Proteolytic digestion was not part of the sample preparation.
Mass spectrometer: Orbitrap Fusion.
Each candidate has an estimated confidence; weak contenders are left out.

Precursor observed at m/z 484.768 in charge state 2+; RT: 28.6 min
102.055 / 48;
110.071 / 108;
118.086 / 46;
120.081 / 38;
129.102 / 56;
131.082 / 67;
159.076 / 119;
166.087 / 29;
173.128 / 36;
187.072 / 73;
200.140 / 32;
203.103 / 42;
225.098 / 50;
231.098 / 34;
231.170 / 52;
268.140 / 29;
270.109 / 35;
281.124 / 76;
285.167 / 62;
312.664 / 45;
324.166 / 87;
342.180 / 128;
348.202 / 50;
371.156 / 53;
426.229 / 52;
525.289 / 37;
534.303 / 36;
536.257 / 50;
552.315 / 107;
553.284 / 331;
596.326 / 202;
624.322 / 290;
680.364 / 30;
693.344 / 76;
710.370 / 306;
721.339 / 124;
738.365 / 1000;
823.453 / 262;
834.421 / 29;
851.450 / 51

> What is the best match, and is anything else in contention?
RQGPNANLV (0.99)

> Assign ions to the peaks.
[(118.086, "y1"), (231.170, "y2"), (268.140, "b2-17"), (285.167, "b2"), (312.664, "b6^2"), (426.229, "b8^2"), (525.289, "a5"), (536.257, "b5-17"), (553.284, "b5"), (596.326, "a6"), (624.322, "b6"), (710.370, "a7"), (721.339, "b7-17"), (738.365, "b7"), (823.453, "a8"), (834.421, "b8-17"), (851.450, "b8")]

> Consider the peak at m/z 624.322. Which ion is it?
m/z 624.322 is assigned as b6, that is, the first 6 residues (RQGPNA), charge 1+.

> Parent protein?
Cohesin subunit SA-2 (STAG2, Q8N3U4), residues 453 to 461.